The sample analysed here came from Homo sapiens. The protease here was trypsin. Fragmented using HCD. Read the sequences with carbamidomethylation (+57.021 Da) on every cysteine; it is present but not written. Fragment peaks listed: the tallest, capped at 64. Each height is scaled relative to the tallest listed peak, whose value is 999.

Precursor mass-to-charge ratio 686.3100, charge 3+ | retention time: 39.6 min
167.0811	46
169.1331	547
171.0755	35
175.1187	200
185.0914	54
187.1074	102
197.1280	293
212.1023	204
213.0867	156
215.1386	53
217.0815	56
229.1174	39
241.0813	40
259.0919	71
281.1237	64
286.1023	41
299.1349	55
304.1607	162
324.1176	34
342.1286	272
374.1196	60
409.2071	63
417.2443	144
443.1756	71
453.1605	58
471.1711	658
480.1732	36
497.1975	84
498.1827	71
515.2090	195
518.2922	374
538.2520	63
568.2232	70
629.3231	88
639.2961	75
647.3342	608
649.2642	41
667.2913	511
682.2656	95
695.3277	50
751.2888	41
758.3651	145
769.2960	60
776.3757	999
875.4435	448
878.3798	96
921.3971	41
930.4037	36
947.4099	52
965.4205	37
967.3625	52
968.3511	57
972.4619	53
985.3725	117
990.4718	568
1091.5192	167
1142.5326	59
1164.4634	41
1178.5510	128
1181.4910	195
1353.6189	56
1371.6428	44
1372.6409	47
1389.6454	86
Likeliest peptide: PVPDEEPNSTDVEETLER isolated at M+1 - probable, 90%
Chemical formula: C85H134N22O37 | Theoretical neutral mass: 2054.9280 Da | Bonds covered: 14 of 17 | Taxon: Homo sapiens | Neutral mass: 2055.908 Da (M+1 peak)
Annotation:
y1 +R	175.1187
y2 +E	304.1607
y3 +L	417.2443
y4 +T	518.2922
y5 +E	647.3342
y6 +E	776.3757
y7 +V	875.4435
y8 +D	990.4718
y9 +T	1091.5192
y10 +S	1178.5510
y12 +PN	1389.6454
y12^2	695.3277
y16^2	930.4037
b2 +PV	197.1280
b4 +PD	409.2071
b5 +E	538.2520
b6 +E	667.2913
b8 +PN	878.3798
b9 +S	965.4205
b11 +TD	1181.4910
y5-18	629.3231
y6-18	758.3651
y8-18	972.4619
y12-18	1371.6428
y16-18^2	921.3971
b9-18	947.4099
b11-17	1164.4634
a2	169.1331
a6	639.2961
int(PD-28)	185.0914
int(PN)	212.1023
int(PD)	213.0867
int(TL)	215.1386
int(TD)	217.0815
int(VE)	229.1174
int(EE-18)	241.0813
int(EE)	259.0919
int(PNS-18)	281.1237
int(PNS)	299.1349
int(PDE-18)	324.1176
int(PDE)	342.1286
int(DEE)	374.1196
int(PDEE)	471.1711
int(PNSTD)	515.2090
int(PDEEP)	568.2232
int(PDEEPN)	682.2656
y12-18+i	1372.6409